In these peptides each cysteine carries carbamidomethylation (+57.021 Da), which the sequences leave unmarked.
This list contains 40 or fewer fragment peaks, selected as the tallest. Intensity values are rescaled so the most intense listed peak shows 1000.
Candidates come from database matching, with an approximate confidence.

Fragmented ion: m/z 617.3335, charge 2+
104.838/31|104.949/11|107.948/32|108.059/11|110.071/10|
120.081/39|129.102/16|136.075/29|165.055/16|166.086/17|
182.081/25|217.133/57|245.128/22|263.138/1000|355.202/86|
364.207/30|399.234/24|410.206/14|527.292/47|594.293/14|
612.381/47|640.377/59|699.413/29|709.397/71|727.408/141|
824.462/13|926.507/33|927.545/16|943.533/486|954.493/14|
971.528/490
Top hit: RLEQISPFPF
Reliability: weak
Alternatives: RIEQLSPFPF [weak]
The I/L forms fit the peaks equally well.
Peaks accounted for (best match): 166.09 y1 | 263.14 y2 | 410.21 y3 | 594.29 y5 | 399.23 b3 | 527.29 b4 | 640.38 b5 | 727.41 b6 | 364.21 b6++ | 824.46 b7 | 971.53 b8 | 245.13 y2-H2O | 709.40 b6-H2O | 355.20 b6-H2O++ | 954.49 b8-NH3 | 612.38 a5 | 699.41 a6 | 943.53 a8 | 120.08 imm(F)

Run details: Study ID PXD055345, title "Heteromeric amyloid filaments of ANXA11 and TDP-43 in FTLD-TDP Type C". Sample from Homo sapiens. Sample details: material: prefrontal cortex, sarkosyl-insoluble filament extract; clinical group: FTLD-TDP type C; extract: sarkosyl-insoluble, chymotrypsin digest; fraction: 2. The proteins were cleaved with chymotrypsin. How were the spectra acquired? On Q Exactive Plus, using HCD.